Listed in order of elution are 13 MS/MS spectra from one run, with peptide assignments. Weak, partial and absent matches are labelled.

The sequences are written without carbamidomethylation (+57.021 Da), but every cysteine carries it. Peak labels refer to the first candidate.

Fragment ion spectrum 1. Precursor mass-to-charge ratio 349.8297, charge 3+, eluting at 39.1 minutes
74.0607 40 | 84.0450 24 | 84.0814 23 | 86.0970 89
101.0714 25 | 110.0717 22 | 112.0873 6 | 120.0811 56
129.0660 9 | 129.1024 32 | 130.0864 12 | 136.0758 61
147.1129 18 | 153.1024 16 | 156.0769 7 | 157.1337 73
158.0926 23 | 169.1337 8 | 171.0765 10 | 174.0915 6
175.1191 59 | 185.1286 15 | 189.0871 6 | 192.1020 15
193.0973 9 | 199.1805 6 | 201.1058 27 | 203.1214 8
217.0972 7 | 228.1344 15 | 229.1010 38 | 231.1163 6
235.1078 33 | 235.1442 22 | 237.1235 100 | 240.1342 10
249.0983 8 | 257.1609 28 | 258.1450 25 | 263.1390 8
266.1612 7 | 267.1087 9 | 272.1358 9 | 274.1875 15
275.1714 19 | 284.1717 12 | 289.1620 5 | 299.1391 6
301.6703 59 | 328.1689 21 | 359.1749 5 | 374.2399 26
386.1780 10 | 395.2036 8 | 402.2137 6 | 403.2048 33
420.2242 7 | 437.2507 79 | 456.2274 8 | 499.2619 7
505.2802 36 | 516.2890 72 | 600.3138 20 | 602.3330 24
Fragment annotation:
m/z 147.11: y1
m/z 74.06: y1++
m/z 284.17: y2
m/z 129.10: y1-H2O
m/z 130.09: y1-NH3
m/z 266.16: y2-H2O
m/z 395.20: y3-H2O
m/z 189.09: a2
m/z 84.05: E-H2O immonium
m/z 84.08: K-NH3 immonium
m/z 110.07: H immonium
m/z 120.08: F immonium
Candidates, best first:
  TDFDGVEHK | medium, 80%

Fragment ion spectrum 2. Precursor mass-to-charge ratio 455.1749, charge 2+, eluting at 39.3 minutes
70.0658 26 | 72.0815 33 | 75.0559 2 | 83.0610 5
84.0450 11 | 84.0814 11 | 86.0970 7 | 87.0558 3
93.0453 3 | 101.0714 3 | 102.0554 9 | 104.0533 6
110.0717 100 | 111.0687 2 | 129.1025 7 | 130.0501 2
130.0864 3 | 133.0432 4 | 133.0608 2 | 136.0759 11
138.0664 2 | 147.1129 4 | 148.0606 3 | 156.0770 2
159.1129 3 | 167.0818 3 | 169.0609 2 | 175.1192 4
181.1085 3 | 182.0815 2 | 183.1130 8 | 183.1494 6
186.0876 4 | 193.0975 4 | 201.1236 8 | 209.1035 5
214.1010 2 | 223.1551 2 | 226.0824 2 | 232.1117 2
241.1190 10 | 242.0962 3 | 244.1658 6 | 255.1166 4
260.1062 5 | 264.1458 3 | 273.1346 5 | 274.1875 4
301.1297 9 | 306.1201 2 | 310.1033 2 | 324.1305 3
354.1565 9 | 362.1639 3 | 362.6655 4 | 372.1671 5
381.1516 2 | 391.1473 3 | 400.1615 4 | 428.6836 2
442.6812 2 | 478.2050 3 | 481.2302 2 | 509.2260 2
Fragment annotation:
m/z 148.06: y1
m/z 260.11: b2
m/z 391.15: b3
m/z 130.05: y1-H2O
m/z 242.10: b2-H2O
m/z 101.07: a1
m/z 232.11: a2
m/z 84.05: E-H2O immonium
m/z 87.06: N immonium
m/z 102.06: E immonium
m/z 104.05: M immonium
Candidates, best first:
  QMMQENE | medium, 80%

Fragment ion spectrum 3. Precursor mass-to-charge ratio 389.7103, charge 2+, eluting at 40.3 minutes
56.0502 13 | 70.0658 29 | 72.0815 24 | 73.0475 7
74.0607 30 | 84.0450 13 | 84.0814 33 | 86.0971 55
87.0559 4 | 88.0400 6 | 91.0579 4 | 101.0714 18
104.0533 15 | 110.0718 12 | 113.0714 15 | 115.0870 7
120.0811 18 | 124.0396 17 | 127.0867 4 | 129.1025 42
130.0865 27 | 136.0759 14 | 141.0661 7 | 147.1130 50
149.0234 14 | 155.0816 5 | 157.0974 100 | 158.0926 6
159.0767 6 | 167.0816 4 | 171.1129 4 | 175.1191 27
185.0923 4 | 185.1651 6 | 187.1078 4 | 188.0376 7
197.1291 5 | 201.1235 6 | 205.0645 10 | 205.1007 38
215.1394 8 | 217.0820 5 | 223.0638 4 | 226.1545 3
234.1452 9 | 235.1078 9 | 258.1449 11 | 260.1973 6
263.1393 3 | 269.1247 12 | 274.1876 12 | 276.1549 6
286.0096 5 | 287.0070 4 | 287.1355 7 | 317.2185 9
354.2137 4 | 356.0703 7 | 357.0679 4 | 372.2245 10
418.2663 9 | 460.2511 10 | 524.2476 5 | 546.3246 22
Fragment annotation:
m/z 147.11: y1
m/z 260.20: y2
m/z 317.22: y3
m/z 418.27: y4
m/z 546.32: y6
m/z 129.10: y1-H2O
m/z 130.09: y1-NH3
m/z 201.12: y4-NH3++
m/z 74.06: a1
m/z 205.10: a2
m/z 287.14: int GATG
m/z 84.08: K-NH3 immonium
m/z 86.10: L/I immonium
m/z 104.05: M immonium
Candidates, best first:
  TMGATGLK | high, 99%
Share of listed intensity explained: 39%

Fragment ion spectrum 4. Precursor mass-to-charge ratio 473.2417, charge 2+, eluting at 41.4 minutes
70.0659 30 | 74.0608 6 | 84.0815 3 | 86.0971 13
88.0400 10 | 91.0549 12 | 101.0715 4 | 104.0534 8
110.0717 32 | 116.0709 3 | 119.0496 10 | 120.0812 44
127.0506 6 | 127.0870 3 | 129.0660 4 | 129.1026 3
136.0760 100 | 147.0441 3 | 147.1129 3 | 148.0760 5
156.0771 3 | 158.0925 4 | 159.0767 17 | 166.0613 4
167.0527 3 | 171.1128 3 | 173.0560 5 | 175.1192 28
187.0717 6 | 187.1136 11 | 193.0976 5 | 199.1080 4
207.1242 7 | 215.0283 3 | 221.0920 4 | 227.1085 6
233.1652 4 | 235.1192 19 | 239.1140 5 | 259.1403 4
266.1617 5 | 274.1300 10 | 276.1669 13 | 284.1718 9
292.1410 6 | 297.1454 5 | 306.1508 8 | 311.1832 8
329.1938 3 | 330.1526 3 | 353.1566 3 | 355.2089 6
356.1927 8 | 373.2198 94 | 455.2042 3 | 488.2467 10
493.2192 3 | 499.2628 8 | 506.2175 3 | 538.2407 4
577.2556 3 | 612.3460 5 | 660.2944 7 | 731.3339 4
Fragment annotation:
m/z 147.11: y1
m/z 284.17: y2
m/z 499.26: y4
m/z 612.35: y5
m/z 187.07: b2
m/z 129.10: y1-H2O
m/z 266.16: y2-H2O
m/z 88.04: a1
m/z 159.08: a2
m/z 353.16: int SQH
m/z 84.08: K-NH3 immonium
m/z 86.10: L/I immonium
m/z 101.07: Q immonium
m/z 110.07: H immonium
m/z 120.08: F immonium
Candidates, best first:
  DAFLSQHK | high, 99%
Share of listed intensity explained: 24%
Likely co-fragmented peptide: YGPHTMAGDDPTR (3+), giving y1 175.12, b2 221.09, y2 276.17, y3 373.22, b4 455.20, y4 488.25, y6 660.29, y7 731.33

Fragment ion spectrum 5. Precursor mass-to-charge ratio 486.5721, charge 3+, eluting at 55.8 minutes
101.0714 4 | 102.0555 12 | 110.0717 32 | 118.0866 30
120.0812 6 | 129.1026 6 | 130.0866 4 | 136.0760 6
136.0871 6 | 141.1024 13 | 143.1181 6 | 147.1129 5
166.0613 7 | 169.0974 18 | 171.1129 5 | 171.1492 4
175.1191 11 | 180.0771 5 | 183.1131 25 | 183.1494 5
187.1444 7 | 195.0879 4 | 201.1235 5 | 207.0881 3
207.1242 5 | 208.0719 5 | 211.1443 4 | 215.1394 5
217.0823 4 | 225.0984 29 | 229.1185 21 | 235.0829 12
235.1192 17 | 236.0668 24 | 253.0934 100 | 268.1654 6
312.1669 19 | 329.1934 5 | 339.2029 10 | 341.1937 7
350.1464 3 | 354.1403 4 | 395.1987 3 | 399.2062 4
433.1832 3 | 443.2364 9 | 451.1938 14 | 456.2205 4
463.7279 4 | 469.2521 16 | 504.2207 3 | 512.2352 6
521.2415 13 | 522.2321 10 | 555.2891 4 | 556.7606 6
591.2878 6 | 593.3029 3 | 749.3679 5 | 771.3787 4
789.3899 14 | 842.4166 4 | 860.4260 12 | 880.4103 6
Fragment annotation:
m/z 118.09: y1
m/z 253.09: b2
m/z 350.15: b3
m/z 591.29: b5
m/z 463.73: b8++
m/z 521.24: b9++
m/z 556.76: b10++
m/z 229.12: y2-H2O
m/z 235.08: b2-H2O
m/z 512.24: b9-H2O++
m/z 225.10: a2
m/z 339.20: int PLQ
m/z 354.14: int HTD
m/z 451.19: int PHTD
m/z 522.23: int PHTDA
m/z 101.07: Q immonium
m/z 102.06: E immonium
m/z 110.07: H immonium
Candidates, best first:
  DHPLQPHTDAVEV | high, 99%
Share of listed intensity explained: 48%

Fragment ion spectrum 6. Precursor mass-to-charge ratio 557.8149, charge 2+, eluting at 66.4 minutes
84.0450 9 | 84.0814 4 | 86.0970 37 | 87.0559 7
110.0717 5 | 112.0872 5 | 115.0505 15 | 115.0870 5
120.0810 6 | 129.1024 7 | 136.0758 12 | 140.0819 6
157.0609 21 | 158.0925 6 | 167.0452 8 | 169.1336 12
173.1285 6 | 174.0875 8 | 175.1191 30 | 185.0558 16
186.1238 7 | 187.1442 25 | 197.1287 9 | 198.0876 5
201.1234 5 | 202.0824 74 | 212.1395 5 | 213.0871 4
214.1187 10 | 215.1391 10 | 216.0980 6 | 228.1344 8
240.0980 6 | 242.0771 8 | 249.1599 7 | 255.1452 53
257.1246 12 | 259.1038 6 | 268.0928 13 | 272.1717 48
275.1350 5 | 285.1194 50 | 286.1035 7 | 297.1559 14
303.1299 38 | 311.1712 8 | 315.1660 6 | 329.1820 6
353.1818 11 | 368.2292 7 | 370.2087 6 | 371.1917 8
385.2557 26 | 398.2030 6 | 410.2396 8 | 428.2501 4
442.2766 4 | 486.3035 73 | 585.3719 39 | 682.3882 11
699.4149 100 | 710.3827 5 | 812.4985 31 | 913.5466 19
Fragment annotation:
m/z 175.12: y1
m/z 272.17: y2
m/z 385.26: y3
m/z 486.30: y4
m/z 585.37: y5
m/z 699.41: y6
m/z 812.50: y7
m/z 913.55: y8
m/z 202.08: b2
m/z 303.13: b3
m/z 158.09: y1-NH3
m/z 255.15: y2-NH3
m/z 368.23: y3-NH3
m/z 682.39: y6-NH3
m/z 185.06: b2-NH3
m/z 285.12: b3-H2O
m/z 286.10: b3-NH3
m/z 398.20: b4-H2O
m/z 174.09: a2
m/z 275.14: a3
m/z 173.13: int VT-CO
m/z 186.12: int NV-CO
m/z 187.14: int TL-CO
m/z 197.13: int TL-H2O
m/z 198.09: int NT-H2O
m/z 201.12: int VT
m/z 214.12: int NV
m/z 215.14: int TL
m/z 216.10: int NT
m/z 228.13: int LN
m/z 297.16: int NVT-H2O
m/z 311.17: int NTL-H2O
m/z 315.17: int NVT
m/z 329.18: int NTL
m/z 428.25: int TLNV
m/z 86.10: L/I immonium
m/z 87.06: N immonium
m/z 112.09: R-NH3 immonium
Candidates, best first:
  SNTLNVTLPR | high, 99%
Share of listed intensity explained: 80%

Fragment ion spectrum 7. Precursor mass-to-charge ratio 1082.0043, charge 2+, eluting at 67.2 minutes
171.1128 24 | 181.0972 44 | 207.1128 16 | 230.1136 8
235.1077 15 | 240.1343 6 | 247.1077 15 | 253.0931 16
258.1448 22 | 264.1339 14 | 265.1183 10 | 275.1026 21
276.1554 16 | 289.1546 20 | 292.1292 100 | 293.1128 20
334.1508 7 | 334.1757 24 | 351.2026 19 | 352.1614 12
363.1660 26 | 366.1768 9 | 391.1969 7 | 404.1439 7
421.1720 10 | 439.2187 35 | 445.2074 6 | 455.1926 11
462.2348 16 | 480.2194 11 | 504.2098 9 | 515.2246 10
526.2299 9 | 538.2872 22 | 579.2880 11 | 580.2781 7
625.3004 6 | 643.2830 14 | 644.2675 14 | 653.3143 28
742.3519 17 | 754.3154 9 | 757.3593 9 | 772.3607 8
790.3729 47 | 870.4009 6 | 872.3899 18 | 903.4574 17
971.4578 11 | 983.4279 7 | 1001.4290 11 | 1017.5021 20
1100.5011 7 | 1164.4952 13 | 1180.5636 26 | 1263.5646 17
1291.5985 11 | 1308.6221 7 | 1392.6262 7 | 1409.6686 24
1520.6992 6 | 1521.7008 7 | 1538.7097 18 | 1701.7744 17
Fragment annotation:
m/z 276.16: y2
m/z 439.22: y3
m/z 538.29: y4
m/z 653.31: y5
m/z 790.37: y6
m/z 903.46: y7
m/z 1017.50: y8
m/z 1180.56: y9
m/z 1308.62: y10
m/z 1409.67: y11
m/z 1538.71: y12
m/z 1701.77: y13
m/z 171.11: b2
m/z 334.18: b3
m/z 462.23: b4
m/z 625.30: b5
m/z 258.14: y2-H2O
m/z 772.36: y6-H2O
m/z 1291.60: y10-NH3
m/z 1520.70: y12-H2O
m/z 445.21: b4-NH3
m/z 207.11: int AY-CO
m/z 230.11: int TQ
m/z 235.11: int AY
m/z 253.09: int HD
m/z 264.13: int YQ-CO
m/z 265.12: int YE-CO
m/z 275.10: int YE-H2O
m/z 292.13: int YQ
m/z 293.11: int YE
m/z 352.16: int HDV
m/z 363.17: int AYQ
m/z 366.18: int LHD
m/z 391.20: int YNL
m/z 421.17: int QYE
m/z 455.19: int YQY
m/z 480.22: int NLHD
m/z 515.22: int HDVY
m/z 526.23: int AYQY
m/z 1521.70: y12-H2O M+1
Candidates, best first:
  VAYQYETQYNLHDVYEK | high, 99%
Share of listed intensity explained: 71%

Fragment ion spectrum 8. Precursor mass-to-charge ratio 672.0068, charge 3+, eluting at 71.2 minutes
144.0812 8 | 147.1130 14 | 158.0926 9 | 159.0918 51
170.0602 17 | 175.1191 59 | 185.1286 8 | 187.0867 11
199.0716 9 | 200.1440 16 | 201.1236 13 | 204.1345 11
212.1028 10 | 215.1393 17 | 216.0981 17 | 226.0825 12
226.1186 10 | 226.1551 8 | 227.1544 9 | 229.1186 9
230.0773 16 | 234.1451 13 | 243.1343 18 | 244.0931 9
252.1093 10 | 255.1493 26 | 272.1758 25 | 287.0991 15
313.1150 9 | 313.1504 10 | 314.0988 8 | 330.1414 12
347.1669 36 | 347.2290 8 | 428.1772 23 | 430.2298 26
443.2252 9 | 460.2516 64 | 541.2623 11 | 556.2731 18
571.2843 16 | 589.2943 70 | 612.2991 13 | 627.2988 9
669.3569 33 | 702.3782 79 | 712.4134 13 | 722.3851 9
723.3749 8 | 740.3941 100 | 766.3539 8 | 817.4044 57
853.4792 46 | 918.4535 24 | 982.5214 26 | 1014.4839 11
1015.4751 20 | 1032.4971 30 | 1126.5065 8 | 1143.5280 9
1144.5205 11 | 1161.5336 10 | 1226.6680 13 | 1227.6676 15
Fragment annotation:
m/z 175.12: y1
m/z 347.17: y3
m/z 460.25: y4
m/z 589.29: y5
m/z 702.38: y6
m/z 817.40: y7
m/z 918.45: y8
m/z 1032.50: y9
m/z 1161.53: y10
m/z 226.16: b2
m/z 556.27: b5
m/z 669.36: b6
m/z 740.39: b7
m/z 853.48: b8
m/z 982.52: b9
m/z 158.09: y1-NH3
m/z 330.14: y3-NH3
m/z 443.23: y4-NH3
m/z 571.28: y5-H2O
m/z 1014.48: y9-H2O
m/z 1015.48: y9-NH3
m/z 1143.53: y10-H2O
m/z 1144.52: y10-NH3
m/z 722.39: b7-H2O
m/z 185.13: int LA
m/z 201.12: int DL-CO
m/z 212.10: int PN
m/z 215.14: int LE-CO
m/z 216.10: int NT
m/z 226.08: int EN-H2O
m/z 229.12: int DL
m/z 243.13: int LE
m/z 244.09: int EN
m/z 313.15: int PNT
m/z 428.18: int PNTD
m/z 541.26: int PNTDL
m/z 612.30: int PNTDLA
Candidates, best first:
  KPNTDLALENTDIELGDR | high, 99%
Share of listed intensity explained: 71%

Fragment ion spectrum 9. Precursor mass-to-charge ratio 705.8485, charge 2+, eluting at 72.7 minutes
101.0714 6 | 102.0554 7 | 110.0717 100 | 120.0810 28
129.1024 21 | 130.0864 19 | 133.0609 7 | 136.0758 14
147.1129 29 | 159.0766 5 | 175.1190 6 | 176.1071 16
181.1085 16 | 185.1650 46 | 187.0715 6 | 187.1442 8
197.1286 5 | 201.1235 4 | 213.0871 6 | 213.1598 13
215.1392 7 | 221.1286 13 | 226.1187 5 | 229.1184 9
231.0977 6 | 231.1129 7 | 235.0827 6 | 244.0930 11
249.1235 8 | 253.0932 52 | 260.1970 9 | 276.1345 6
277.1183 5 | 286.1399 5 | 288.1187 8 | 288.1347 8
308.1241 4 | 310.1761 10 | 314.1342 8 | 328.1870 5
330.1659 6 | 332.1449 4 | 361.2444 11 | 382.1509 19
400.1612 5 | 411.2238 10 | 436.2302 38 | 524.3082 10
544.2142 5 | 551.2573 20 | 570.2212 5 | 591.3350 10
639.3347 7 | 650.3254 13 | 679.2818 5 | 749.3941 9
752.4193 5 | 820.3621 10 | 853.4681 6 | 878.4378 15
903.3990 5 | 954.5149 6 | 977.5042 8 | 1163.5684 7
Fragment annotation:
m/z 147.11: y1
m/z 260.20: y2
m/z 361.24: y3
m/z 591.34: y5
m/z 253.09: b2
m/z 400.16: b3
m/z 544.21: b5
m/z 820.36: b7
m/z 129.10: y1-H2O
m/z 130.09: y1-NH3
m/z 235.08: b2-H2O
m/z 382.15: b3-H2O
m/z 903.40: b8-H2O
m/z 187.14: int IT-CO
m/z 197.13: int IT-H2O
m/z 213.09: int TE-H2O
m/z 215.14: int IT
m/z 231.10: int TE
m/z 308.12: int SGY
m/z 314.13: int TET-H2O
m/z 332.14: int TET
m/z 102.06: E immonium
m/z 110.07: H immonium
m/z 120.08: F immonium
m/z 136.08: Y immonium
Candidates, best first:
  HDFSGYITETLK | high, 99%
Share of listed intensity explained: 50%
Likely co-fragmented peptide: LVDQTTLDLTYK (2+), giving b2 213.16, y2 310.18, b3 328.19, y3 411.22, y4 524.31, y5 639.33, y6 752.42, y7 853.47, y8 954.51

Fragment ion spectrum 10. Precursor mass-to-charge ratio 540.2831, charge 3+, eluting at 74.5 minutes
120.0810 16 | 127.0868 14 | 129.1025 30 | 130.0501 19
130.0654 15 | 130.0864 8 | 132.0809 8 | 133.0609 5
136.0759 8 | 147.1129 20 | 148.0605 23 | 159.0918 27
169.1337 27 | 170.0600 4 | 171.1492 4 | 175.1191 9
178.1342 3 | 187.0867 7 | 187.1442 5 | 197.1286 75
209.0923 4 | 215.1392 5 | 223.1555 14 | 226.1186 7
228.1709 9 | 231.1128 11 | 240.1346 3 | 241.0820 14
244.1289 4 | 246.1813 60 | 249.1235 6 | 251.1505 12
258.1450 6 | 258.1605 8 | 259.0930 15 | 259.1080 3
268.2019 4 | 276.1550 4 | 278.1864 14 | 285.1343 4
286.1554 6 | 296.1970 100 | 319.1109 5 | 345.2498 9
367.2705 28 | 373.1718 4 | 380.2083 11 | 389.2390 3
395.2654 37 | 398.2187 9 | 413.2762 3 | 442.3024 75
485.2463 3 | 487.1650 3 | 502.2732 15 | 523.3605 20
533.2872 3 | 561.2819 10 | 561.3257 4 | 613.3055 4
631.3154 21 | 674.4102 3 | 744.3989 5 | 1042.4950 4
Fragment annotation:
m/z 175.12: y1
m/z 502.27: y4
m/z 631.32: y5
m/z 744.40: y6
m/z 251.15: b2
m/z 398.22: b3
m/z 561.28: b4
m/z 485.25: y4-NH3
m/z 613.31: y5-H2O
m/z 380.21: b3-H2O
m/z 223.16: a2
m/z 533.29: a4
m/z 120.08: F immonium
m/z 136.08: Y immonium
Candidates, best first:
  HIFYLSNIENNVR | fairly high, 90%
Share of listed intensity explained: 15%

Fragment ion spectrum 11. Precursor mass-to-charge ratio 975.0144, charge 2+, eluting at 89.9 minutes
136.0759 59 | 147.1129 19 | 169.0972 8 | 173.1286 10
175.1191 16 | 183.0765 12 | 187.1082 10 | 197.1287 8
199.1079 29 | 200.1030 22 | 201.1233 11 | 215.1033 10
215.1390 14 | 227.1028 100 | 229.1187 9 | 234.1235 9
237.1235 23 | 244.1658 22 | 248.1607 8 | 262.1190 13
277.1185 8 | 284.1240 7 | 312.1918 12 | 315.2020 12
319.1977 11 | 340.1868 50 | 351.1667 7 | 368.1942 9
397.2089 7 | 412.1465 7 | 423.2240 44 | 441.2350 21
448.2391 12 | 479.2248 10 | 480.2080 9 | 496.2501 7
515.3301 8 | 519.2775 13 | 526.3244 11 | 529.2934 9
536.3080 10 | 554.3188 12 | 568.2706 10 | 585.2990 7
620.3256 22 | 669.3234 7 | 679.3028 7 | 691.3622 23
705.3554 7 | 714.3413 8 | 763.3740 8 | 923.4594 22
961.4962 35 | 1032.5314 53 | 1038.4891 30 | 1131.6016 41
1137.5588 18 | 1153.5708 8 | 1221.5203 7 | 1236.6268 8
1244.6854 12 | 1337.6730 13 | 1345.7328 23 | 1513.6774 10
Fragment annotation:
m/z 147.11: y1
m/z 248.16: y2
m/z 319.20: y3
m/z 448.24: y4
m/z 519.28: y5
m/z 620.33: y6
m/z 691.36: y7
m/z 961.50: y10
m/z 1032.53: y11
m/z 1131.60: y12
m/z 1244.69: y13
m/z 1345.73: y14
m/z 237.12: a2
m/z 340.19: int PEI
m/z 441.24: int PEIT
m/z 554.32: int PEITL
m/z 136.08: Y immonium
Candidates, best first:
  TYPEITLVAGNVATAEATK | high, 99%
Share of listed intensity explained: 40%

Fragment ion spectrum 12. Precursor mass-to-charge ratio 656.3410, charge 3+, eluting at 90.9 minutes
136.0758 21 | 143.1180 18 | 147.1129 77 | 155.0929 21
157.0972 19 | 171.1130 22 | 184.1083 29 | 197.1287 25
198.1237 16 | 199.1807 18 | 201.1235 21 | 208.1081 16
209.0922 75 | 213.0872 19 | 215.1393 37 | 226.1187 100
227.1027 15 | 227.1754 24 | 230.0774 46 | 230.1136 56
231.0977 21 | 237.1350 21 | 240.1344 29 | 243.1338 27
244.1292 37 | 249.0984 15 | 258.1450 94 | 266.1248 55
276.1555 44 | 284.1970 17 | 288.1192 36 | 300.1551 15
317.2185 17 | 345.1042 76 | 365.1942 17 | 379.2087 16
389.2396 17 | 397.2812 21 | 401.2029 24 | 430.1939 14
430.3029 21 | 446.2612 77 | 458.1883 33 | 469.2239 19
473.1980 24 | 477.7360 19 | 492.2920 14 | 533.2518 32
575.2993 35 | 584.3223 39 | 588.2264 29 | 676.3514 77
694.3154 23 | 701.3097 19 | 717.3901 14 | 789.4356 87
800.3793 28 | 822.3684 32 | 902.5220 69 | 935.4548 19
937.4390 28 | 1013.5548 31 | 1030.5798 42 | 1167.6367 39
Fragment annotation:
m/z 147.11: y1
m/z 276.16: y2
m/z 389.24: y3
m/z 446.26: y4
m/z 575.30: y5
m/z 676.35: y6
m/z 789.44: y7
m/z 902.52: y8
m/z 1030.58: y9
m/z 1167.64: y10
m/z 584.32: y10++
m/z 244.13: b2
m/z 473.20: b4
m/z 588.23: b5
m/z 701.31: b6
m/z 800.38: b7
m/z 937.44: b8
m/z 469.22: b8++
m/z 533.25: b9++
m/z 258.15: y2-H2O
m/z 1013.55: y9-NH3
m/z 226.12: b2-H2O
m/z 227.10: b2-NH3
m/z 143.12: int GL-CO
m/z 171.11: int GL
m/z 197.13: int LT-H2O
m/z 199.18: int IL-CO
m/z 213.09: int TE-H2O
m/z 215.14: int LT
m/z 227.18: int IL
m/z 230.08: int ND
m/z 231.10: int TE
m/z 237.14: int VH
m/z 243.13: int LE
m/z 266.12: int HQ
m/z 288.12: int TEG
m/z 300.16: int EGL
m/z 345.10: int NDD
m/z 365.19: int VHQ
m/z 379.21: int HQI
m/z 401.20: int LTEG
m/z 458.19: int NDDI
m/z 492.29: int HQIL
Candidates, best first:
  DKNDDIVHQILTEGLEK | high, 99%
Share of listed intensity explained: 76%

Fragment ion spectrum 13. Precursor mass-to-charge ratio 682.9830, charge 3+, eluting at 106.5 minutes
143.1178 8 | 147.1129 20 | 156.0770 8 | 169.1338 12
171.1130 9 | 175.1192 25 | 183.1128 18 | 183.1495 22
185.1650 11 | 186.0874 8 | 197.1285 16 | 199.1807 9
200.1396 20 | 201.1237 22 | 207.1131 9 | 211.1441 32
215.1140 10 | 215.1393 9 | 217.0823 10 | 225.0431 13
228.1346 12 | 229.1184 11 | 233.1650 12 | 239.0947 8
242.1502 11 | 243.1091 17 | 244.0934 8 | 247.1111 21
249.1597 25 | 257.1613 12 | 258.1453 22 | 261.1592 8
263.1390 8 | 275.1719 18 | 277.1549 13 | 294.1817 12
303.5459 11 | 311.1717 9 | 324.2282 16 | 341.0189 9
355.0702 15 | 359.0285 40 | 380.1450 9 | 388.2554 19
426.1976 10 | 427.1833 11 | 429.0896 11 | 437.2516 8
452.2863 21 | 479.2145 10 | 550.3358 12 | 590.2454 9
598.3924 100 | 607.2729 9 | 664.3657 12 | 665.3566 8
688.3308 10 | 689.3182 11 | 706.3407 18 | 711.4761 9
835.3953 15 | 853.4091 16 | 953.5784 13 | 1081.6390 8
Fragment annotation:
m/z 147.11: y1
m/z 275.17: y2
m/z 437.25: b4
m/z 550.34: b5
m/z 257.16: y2-H2O
m/z 258.15: y2-NH3
Candidates, best first:
  HSIVLVAEGCMTAQDCQK | low, 60%
Likely co-fragmented peptide: QVTDYVFIGAGGGAIPLLQK (3+), giving b2 228.13, y3 388.26, y5 598.39, b5 607.27, b6 706.34, y6 711.48, b7 853.41, y10 953.58, y12 1081.64

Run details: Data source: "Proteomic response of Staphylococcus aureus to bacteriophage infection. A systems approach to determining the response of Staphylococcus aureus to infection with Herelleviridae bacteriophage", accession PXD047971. Sampled organism(s): Staphylococcus aureus. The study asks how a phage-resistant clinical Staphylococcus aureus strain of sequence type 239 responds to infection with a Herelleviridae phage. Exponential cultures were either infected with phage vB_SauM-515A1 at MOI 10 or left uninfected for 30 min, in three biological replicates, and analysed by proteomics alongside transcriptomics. Conditions of this sample: strain: SA191REV (sequence type 239); material: cells; medium: LB. Protein digestion was performed with trypsin. Analysis was carried out on Q Exactive HF.